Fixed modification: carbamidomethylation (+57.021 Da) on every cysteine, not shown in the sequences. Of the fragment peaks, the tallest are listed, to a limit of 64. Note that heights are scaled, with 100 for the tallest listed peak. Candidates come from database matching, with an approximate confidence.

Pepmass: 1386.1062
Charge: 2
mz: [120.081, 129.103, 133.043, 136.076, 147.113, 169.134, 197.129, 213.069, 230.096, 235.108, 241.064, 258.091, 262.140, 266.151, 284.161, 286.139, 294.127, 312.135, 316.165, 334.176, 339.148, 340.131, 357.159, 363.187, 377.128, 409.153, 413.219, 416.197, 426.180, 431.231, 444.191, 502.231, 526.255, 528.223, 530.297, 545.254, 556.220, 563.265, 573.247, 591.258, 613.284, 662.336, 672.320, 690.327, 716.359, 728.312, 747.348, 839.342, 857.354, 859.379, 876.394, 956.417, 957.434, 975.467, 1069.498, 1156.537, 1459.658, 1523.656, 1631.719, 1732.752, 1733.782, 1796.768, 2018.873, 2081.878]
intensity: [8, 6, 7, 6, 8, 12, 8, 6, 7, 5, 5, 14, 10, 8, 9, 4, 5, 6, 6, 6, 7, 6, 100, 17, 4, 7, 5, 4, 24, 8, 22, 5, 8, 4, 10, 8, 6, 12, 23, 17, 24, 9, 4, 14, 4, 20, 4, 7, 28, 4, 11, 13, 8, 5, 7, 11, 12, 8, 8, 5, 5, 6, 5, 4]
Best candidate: CPVSFVGEVTGDGYM(ox)SLVEDSYTDK
Reliability: 98%
Precursor error: -0.4 ppm; Explained intensity: 85%; Bonds covered: 19 of 24; Order not shown by the fragments: C1-P2, T10-D12, G13-M15
Ion assignments:
- 120.081: immonium F
- 129.103: y1-H2O
- 133.043: a1
- 136.076: immonium Y
- 147.113: y1
- 169.134: internal PV-CO
- 197.129: internal PV
- 230.096: a2
- 235.108: internal SF
- 258.091: b2
- 262.140: y2
- 266.151: internal PVS-H2O
- 284.161: internal PVS
- 286.139: internal VGE
- 316.165: internal VSF-H2O
- 334.176: internal VSF
- 339.148: b3-H2O
- 357.159: b3
- 363.187: y3
- 416.197: a4
- 426.180: b4-H2O
- 431.231: internal PVSF
- 444.191: b4
- 526.255: y4
- 530.297: internal PVSFV
- 563.265: a5
- 573.247: b5-H2O
- 591.258: b5
- 613.284: y5
- 662.336: a6
- 672.320: b6-H2O
- 690.327: b6
- 728.312: y6
- 747.348: b7
- 839.342: y7-H2O
- 857.354: y7
- 876.394: b8
- 956.417: y8
- 975.467: b9
- 1069.498: y9
- 1156.537: y10
- 1459.658: y13-CH4SO
- 1523.656: y13
- 1732.752: y16-CH4SO
- 1796.768: y16
- 2081.878: y19

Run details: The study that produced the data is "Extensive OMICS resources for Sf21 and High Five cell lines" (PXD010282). The study's record names Spodoptera frugiperda and Trichoplusia ni. Sample details: strain: Sf21; material: cells; extract: tryptic peptides, high pH reversed-phase prefractionated; method: MaxQuant Andromeda peak list, HCD FTMS. The protease used was trypsin. Note that fragments of known charge are reported as if singly charged.